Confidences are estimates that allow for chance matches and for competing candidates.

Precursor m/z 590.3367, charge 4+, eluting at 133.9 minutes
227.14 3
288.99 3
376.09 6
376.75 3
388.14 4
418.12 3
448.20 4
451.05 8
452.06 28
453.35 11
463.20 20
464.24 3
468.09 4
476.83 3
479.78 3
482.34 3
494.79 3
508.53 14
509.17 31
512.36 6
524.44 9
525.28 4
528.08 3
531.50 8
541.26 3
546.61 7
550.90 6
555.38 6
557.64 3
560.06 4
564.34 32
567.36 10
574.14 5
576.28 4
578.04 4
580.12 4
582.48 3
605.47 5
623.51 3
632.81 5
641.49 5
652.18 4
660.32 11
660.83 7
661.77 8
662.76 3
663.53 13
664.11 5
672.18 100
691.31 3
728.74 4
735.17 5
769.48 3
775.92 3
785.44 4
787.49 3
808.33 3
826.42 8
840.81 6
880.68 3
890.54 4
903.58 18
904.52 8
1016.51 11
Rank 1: [TMTpro]-IIEENIPELLSLNLSSNR
Probability: 99%
PTMs: a TMTpro tag on the N-terminus; Mass error: +2.1 ppm; Matched intensity: 43%; Backbone bonds with an ion: 9 of 17; Source protein: Nuclear RNA export factor 1 (Nxf1, Q99JX7); Observed mass: 2357.318 Da
Fragment ions:
m/z 376.09: y3
m/z 463.20: y4
m/z 576.28: y5
m/z 890.54: y8
m/z 623.51: y11 2+
m/z 672.18: y12 2+
m/z 531.50: b2
m/z 660.32: b3
m/z 903.58: b5
m/z 1016.51: b6
m/z 509.17: b6 2+
m/z 464.24: y4 iso1
m/z 904.52: b5 iso1

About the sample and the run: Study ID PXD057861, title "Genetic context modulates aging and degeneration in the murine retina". Source organism: Mus musculus. Recorded for this sample: material: retina; mixed conditions: nine mouse strains at 4, 12 and 18 months, both sexes, plus pooled carrier channel. Enzyme used for proteolysis: trypsin. Which instrument and fragmentation? Orbitrap Eclipse and CID. The fragment scans are low resolution (about ±0.5 m/z).